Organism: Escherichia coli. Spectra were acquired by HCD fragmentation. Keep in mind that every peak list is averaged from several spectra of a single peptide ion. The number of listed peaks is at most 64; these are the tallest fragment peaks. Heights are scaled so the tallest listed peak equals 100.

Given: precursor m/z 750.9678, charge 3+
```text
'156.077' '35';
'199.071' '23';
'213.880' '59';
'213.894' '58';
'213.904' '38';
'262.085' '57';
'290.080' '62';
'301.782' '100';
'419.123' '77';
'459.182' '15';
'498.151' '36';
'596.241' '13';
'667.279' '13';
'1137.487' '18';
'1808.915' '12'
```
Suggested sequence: C(cam)EEVGC(cam)QNHGNAEVAHSESH
Posterior probability: 0.90
Close rivals: nothing close
Modifications: carbamidomethylation on C1 and carbamidomethylation on C6; Monoisotopic mass: 2249.8814 Da; Share of listed intensity explained: 47%; Bonds covered: 7 of 19; Source protein: Purine nucleoside transporter (punC, P37597); Residues: 384-403
Annotation: y1 (156.077); a2 (262.085); b2 (290.080); b3 (419.123); y4 (459.182); y5 (596.241); y6 (667.279); y11 (1137.487)